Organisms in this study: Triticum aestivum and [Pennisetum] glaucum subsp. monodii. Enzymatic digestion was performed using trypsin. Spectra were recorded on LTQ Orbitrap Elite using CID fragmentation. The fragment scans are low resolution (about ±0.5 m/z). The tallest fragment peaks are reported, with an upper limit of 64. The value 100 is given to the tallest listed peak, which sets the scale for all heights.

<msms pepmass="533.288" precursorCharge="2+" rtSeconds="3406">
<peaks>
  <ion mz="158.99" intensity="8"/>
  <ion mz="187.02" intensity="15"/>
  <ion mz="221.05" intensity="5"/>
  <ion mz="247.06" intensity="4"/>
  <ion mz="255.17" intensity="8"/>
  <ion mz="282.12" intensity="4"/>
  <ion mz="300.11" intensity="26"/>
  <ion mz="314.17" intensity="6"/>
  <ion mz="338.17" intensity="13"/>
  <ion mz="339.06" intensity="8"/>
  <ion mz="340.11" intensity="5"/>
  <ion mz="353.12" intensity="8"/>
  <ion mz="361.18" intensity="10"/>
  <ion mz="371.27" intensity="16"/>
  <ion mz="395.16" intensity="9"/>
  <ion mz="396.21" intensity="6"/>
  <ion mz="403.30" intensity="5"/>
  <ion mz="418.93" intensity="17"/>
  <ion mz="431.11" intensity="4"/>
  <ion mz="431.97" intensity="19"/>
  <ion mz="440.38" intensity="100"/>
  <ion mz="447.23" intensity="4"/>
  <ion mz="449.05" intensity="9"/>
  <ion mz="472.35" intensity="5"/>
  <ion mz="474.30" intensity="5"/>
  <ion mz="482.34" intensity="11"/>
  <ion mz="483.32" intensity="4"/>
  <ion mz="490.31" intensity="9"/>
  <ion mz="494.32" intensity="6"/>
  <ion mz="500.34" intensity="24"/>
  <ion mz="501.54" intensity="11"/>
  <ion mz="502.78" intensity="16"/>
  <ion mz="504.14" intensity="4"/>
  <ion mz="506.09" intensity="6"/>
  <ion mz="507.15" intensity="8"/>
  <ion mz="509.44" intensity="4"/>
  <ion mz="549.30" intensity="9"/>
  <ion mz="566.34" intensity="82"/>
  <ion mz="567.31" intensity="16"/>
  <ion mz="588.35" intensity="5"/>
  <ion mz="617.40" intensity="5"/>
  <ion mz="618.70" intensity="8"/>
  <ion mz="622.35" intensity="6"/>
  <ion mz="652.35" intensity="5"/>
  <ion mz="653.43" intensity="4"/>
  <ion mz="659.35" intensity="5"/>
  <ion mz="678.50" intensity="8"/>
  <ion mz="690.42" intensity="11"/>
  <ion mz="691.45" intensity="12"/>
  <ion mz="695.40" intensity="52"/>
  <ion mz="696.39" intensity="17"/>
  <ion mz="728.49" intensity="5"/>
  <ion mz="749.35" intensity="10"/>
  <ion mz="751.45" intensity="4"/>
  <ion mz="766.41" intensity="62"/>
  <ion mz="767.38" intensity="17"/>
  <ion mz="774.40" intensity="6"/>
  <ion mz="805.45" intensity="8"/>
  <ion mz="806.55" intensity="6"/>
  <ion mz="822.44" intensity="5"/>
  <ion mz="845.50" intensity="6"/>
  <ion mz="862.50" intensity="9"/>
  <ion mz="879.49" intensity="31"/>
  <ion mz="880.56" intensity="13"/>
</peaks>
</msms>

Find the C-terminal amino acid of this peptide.
Arginine, written R.

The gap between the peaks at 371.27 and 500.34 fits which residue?
The gap amounts to 129.07; the matching residue is glutamate (E) at residue mass 129.04.

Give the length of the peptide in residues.
The peptide is 9 residues long.

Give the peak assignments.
{"338.17": "y2", "509.44": "y3", "566.34": "y4", "695.40": "y5", "766.41": "y6", "879.49": "y7", "440.38": "y7++", "187.02": "b2", "300.11": "b3", "371.27": "b4", "500.34": "b5", "728.49": "b7", "549.30": "y4-NH3", "749.35": "y6-NH3", "862.50": "y7-NH3", "282.12": "b3-H2O", "482.34": "b5-H2O", "472.35": "a5", "483.32": "b5-H2O isotope", "567.31": "y4 isotope", "696.39": "y5 isotope", "767.38": "y6 isotope", "880.56": "y7 isotope"}

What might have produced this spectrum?
SVIAEGK[Carbamyl]YR
Confidence in the match: 90%
Other candidates: none close